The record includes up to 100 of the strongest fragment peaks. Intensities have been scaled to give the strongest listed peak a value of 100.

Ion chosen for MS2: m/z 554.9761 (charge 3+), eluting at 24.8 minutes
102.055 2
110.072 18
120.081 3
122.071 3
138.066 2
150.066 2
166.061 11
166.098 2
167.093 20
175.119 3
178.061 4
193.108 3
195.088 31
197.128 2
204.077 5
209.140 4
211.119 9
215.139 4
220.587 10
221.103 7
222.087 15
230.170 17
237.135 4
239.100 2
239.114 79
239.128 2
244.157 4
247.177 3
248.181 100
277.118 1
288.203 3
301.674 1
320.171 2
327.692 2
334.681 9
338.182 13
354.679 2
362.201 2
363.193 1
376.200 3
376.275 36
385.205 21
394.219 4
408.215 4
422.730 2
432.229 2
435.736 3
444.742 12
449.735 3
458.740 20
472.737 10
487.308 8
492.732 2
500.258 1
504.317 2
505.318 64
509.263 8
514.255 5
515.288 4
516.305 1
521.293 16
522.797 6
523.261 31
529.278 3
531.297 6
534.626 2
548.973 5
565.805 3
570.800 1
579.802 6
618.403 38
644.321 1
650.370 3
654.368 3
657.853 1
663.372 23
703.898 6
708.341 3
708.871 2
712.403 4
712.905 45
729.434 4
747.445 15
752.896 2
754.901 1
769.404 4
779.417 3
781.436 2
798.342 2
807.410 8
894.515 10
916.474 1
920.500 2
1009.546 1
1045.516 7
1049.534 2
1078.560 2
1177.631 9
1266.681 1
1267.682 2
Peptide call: (tmt)-THVSDFEIEK(tmt) - 0.99
Molecular formula: C69[13C]8H121N15[15N]2O23; Calculated mass: 1661.9030 Da; Backbone bonds with an ion: 6 of 9; Precursor neutral mass: 1661.906 Da; Order taken from the database: T1-S4
Matched peaks:
* 102.055 = Imm-E
* 110.072 = Imm-H
* 120.081 = Imm-F
* 230.170 = intact tag
* 244.157 = y2-H2O(2+)
* 327.692 = b4(2+)
* 376.200 = b5-H2O(2+)
* 376.275 = y1
* 385.205 = b5(2+)
* 449.735 = b6-H2O(2+)
* 458.740 = b6(2+)
* 487.308 = y2-H2O
* 505.318 = y2
* 514.255 = b7-H2O(2+)
* 523.261 = b7(2+)
* 548.973 = precursor-H2O(3+)
* 570.800 = b8-H2O(2+)
* 579.802 = b8(2+)
* 618.403 = y3
* 644.321 = b9(2+)
* 657.853 = y9-H2O(2+)
* 729.434 = y4-H2O
* 747.445 = y4
* 769.404 = b5
* 894.515 = y5
* 916.474 = b6
* 1009.546 = y6
* 1045.516 = b7
* 1078.560 = y7-H2O
* 1177.631 = y8-H2O

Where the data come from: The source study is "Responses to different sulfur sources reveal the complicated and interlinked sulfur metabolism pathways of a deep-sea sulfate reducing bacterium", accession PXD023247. Material from Oceanidesulfovibrio marinus was analysed. Experimental condition: run type: fraction series; strain: CS1; material: cells. The proteins had been digested by trypsin. The mass spectrometer used was Q Exactive Plus, with HCD as the fragmentation method.